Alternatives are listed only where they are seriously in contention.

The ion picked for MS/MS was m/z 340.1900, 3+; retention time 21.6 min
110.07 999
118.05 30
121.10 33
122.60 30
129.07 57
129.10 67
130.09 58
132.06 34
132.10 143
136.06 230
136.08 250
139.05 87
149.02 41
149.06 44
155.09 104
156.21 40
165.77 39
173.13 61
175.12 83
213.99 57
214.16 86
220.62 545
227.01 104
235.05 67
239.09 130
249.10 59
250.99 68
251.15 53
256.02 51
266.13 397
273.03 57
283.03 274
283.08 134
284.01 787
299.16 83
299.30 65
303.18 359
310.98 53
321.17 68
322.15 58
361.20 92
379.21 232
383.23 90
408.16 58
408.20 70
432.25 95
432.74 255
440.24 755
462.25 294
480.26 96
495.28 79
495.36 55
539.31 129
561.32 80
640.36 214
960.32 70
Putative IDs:
1. HQLTVHQR	confident
Modifications: none; Molecular formula: C43H71N17O12; Backbone bonds with an ion: 6 of 7
Explained peaks: y1 +R = 175.12, y2 +Q = 303.18, y3 +H = 440.24, y3 2+ = 220.62, y4 +V = 539.31, y5 +T = 640.36, b2 +HQ = 266.13, b3 +L = 379.21, b4 +T = 480.26, y7-H2O 2+ = 432.25, y7-NH3 2+ = 432.74, b2-NH3 = 249.10, b3-H2O = 361.20, b4-H2O = 462.25, b5-H2O = 561.32, imm H = 110.07

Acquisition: Taxonomy: Homo sapiens. Proteolytic enzyme: trypsin. Peptides were fragmented with HCD.